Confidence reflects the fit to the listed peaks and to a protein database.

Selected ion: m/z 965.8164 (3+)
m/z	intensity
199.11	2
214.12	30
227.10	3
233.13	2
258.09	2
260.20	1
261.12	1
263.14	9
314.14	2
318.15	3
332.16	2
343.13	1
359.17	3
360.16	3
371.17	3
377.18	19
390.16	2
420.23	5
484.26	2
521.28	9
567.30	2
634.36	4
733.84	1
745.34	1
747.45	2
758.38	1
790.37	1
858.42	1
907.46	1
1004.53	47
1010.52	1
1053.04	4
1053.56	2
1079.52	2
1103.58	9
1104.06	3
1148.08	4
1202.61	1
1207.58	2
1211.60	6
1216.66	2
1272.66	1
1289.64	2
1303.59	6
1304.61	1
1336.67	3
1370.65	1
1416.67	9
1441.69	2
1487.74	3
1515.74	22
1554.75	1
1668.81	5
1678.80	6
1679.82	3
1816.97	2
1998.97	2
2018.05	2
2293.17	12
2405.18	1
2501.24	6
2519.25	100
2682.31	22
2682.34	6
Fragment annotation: 2519.25 = y22; 1004.53 = y8; 214.12 = b2; 377.18 = b3; 2293.17 = y20; 263.14 = int VY; 1103.58 = y9; 521.28 = y4; 2501.24 = y22-H2O; 1211.60 = y21++; 2682.34 = y23; 420.23 = y3; 1053.04 = y18++; 634.36 = y5; 227.10 = int PE; 371.17 = int PC[Carbamidomethyl]L; 360.16 = b3-NH3; 359.17 = b3-H2O; 314.14 = int PES; 199.11 = int PE-CO; 258.09 = int PC[Carbamidomethyl]; 484.26 = int PC[Carbamidomethyl]LL; 1216.66 = y10; 1816.97 = y15; 747.45 = y6; 390.16 = int YPE; 2018.05 = y17; 233.13 = int YP-CO; 260.20 = y2; 2405.18 = y21-NH3; 261.12 = int YP; 907.46 = y7; 1202.61 = y21-H2O++; 745.34 = int PC[Carbamidomethyl]LLTC[Carbamidomethyl]
Candidate peptides:
- NVYPESTSNSPARFEIVPC[Carbamidomethyl]LLTC[Carbamidomethyl]LK - 99%
Chemical formula: C127H203N33O40S2; Error: -1.1 ppm; Cleavages seen: 16 of 24; Order not fixed by the main ion series: N1-V2, S6-T7, N9-S10, P11-E15, L24-K25

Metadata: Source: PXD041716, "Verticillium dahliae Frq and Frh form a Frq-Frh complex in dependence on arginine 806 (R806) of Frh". The sample under study is from Verticillium dahliae JR2. Conditions of this sample: strain: JR2; material: mycelium; medium: simulated xylem medium; time: 2 days; extract: GFP pull-down eluate. Digestion of the proteins employed trypsin. Analysis was carried out on Q Exactive HF. Fragments with a clear isotope pattern were recalculated as singly charged ions.